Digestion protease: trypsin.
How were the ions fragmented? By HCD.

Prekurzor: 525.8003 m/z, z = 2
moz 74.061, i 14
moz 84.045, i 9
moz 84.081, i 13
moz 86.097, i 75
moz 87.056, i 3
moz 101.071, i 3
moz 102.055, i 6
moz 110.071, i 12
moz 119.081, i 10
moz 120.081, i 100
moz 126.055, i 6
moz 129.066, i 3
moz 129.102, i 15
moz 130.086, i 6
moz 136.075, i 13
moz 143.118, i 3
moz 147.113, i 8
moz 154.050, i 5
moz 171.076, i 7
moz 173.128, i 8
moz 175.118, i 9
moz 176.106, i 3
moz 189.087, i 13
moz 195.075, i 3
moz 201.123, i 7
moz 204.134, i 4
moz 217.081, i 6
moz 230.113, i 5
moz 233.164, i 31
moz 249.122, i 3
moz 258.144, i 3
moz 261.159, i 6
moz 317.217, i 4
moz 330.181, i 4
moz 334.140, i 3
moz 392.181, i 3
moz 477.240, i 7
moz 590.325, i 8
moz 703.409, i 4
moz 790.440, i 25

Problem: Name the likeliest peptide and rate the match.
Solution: FISLISNTR (confidence 0.99)

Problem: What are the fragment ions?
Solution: 175.118: y1 | 477.240: y4 | 590.325: y5 | 703.409: y6 | 790.440: y7 | 261.159: b2 | 330.181: b3-H2O | 233.164: a2 | 173.128: internal-IS-CO | 201.123: internal-IS | 74.061: immonium T | 86.097: immonium L/I | 87.056: immonium N | 120.081: immonium F

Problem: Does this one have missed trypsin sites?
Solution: Missed cleavages: none.

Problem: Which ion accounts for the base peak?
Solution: m/z 120.081 is assigned as immonium F, that is, the immonium ion of phenylalanine.

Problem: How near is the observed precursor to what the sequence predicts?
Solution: That is an error of -0.9 ppm, since the calculated m/z is 525.8007.

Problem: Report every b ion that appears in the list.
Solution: b2.